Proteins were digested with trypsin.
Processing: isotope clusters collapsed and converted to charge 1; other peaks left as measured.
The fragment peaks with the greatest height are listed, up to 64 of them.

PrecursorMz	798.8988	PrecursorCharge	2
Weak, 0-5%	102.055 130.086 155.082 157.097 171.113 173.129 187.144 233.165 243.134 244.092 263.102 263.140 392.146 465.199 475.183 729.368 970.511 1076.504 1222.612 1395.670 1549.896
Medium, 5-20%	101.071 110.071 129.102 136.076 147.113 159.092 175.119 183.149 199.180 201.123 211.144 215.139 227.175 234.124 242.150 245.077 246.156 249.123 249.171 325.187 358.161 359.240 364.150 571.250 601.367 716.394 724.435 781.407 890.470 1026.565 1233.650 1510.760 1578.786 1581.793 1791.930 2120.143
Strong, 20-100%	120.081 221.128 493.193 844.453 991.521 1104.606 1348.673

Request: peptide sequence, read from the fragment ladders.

Precursor record: m/z 798.8988 | charge 2+ | neutral mass 1595.783 Da.

y ions in order from the C-terminus, measured from water plus a proton (19.018):
y1 175.119: +156.101 = R
y2 246.156: +71.037 = A
y3 359.240: +113.084 = L/I
y5 601.367: +242.127 = maybe E + L/I, or K + N; order not shown
y6 716.394: +115.027 = D
y7 844.453: +128.059 = Q
y8 991.521: +147.068 = F
y9 1104.606: +113.085 = L/I
y10 1233.650: +129.044 = E
y11 1348.673: +115.023 = D
MH+ minus the last y ion: 248.12 = maybe F + T; order not shown

The b ions, taken from the N-terminus, build up from a proton (1.007):
b2 249.123: +248.116 = maybe F + T; order not shown
b3 364.150: +115.027 = D
b4 493.193: +129.043 = E

Combined: <248.116>DELFQD<242.127>LAR. These steps give only the mass of each gap. I and L are not distinguished.

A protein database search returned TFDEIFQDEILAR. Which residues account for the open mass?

TF accounts for the 248.116 gap (calc. 248.116).
EI accounts for the 242.127 gap (calc. 242.127).
Total: 1595.783 Da calculated, 1595.783 Da from the precursor.

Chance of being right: 99%
Labelled peaks:
* 175.12 = y1
* 246.16 = y2
* 359.24 = y3
* 601.37 = y5
* 716.39 = y6
* 844.45 = y7
* 991.52 = y8
* 1104.61 = y9
* 1233.65 = y10
* 1348.67 = y11
* 249.12 = b2
* 364.15 = b3
* 493.19 = b4
* 475.18 = b4-H2O
* 221.13 = a2
* 465.20 = a4
* 199.18 = int(IL-CO)
* 215.14 = int(EI-CO)
* 227.18 = int(IL)
* 243.13 = int(EI)
* 244.09 = int(QD)
* 245.08 = int(DE)
* 263.10 = int(FD)
* 358.16 = int(DEI)
* 392.15 = int(FDE)
* 101.07 = Q immonium
* 102.06 = E immonium
* 120.08 = F immonium